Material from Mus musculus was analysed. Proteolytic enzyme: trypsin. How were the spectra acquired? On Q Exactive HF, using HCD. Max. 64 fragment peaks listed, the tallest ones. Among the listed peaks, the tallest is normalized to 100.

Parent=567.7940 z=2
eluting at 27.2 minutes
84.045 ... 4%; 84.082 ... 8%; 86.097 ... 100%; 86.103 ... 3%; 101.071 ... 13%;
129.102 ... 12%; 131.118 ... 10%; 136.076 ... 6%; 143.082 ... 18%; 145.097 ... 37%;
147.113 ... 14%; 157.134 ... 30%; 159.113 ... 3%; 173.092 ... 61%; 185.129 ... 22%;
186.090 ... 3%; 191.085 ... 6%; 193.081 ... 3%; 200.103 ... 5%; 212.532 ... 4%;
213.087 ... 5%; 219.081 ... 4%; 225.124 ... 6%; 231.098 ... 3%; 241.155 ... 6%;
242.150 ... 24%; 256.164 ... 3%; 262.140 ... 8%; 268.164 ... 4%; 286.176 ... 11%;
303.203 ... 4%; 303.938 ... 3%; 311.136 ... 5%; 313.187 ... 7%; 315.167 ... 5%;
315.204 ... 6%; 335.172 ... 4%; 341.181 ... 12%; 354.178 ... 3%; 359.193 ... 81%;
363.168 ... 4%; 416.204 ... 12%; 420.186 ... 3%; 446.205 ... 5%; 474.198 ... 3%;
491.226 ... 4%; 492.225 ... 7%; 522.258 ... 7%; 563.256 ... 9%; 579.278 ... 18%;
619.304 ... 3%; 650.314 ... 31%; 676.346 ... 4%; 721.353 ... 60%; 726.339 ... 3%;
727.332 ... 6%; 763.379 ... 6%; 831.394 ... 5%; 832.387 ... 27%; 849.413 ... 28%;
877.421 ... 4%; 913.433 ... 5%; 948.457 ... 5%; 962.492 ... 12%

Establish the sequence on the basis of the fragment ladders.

The precursor at m/z 567.7940 with charge 2+ has a neutral mass of 1133.573 Da.

y ladder, read from the C-terminal end, beginning with water plus a proton (19.018):
y1 147.113: +128.095 = K
y2 262.140: +115.027 = D
y3 359.193: +97.053 = P
y4 522.258: +163.065 = Y
y5 579.278: +57.020 = G
y6 650.314: +71.036 = A
y7 721.353: +71.039 = A
y8 849.413: +128.060 = Q
y9 962.492: +113.079 = L/I
Last y -> MH+ (whole peptide): 172.09 = a mass that would fit A + T

We read the b series from the N-terminus, starting from a proton (1.007):
b2 173.092: +172.085 = a mass that would fit A + T
b3 286.176: +113.084 = L/I

Putting the steps together: <gap 172.085>LQAAGYPDK. This is not a full sequence. L = Leu or Ile.

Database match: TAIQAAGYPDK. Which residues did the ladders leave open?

172.085: TA, 172.085 by calculation
Its calculated mass is 1133.572 Da, and the precursor gives 1133.573.

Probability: 0.99
Peak labels:
imm. Q-17: 84.045
imm. K-17: 84.082
imm. L/I: 86.097
imm. Q: 101.071
y1-18: 129.102
imm. Y: 136.076
int. AA: 143.082
a2: 145.097
y1: 147.113
int. AI-28: 157.134
b2: 173.092
int. AI: 185.129
int. QA: 200.103
int. PD: 213.087
int. IQ: 242.150
y2: 262.140
b3-18: 268.164
b3: 286.176
int. AIQ: 313.187
y3-18: 341.181
y3: 359.193
int. AAGY: 363.168
y8-18^2: 416.204
y4: 522.258
y5: 579.278
y6: 650.314
y7: 721.353
y8-18: 831.394
y8-17: 832.387
y8: 849.413
y9: 962.492